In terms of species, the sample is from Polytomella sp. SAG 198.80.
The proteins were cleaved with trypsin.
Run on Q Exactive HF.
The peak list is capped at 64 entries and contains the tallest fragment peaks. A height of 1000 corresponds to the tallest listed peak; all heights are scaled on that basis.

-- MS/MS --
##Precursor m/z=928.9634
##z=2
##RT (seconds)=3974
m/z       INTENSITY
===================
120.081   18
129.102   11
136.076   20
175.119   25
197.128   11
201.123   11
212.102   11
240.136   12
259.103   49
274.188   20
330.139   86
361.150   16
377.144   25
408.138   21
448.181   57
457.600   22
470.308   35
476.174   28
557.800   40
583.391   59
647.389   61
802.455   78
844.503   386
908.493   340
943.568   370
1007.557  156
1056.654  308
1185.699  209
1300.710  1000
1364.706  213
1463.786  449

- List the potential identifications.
  SGNAYDELVNFLLM[Oxidation]VR
Certainty: almost certain

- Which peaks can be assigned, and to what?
  1463.786 y12-CH4SO, 844.503 y7-CH4SO, 943.568 y8-CH4SO, 908.493 y7, 1056.654 y9-CH4SO, 1364.706 y11, 1185.699 y10-CH4SO, 1007.557 y8, 330.139 b4, 647.389 y5, 583.391 y5-CH4SO, 259.103 b3, 470.308 y4-CH4SO, 476.174 b5-NH3, 175.119 y1, 408.138 internal YDE, 136.076 Imm-Y, 274.188 y2, 120.081 Imm-F

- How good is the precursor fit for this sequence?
  That is an error of -0.9 ppm, since the calculated m/z is 928.9642.

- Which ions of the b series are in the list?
  b3 and b4.

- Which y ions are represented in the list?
  y1, y2, y5, y7, y8 and y11.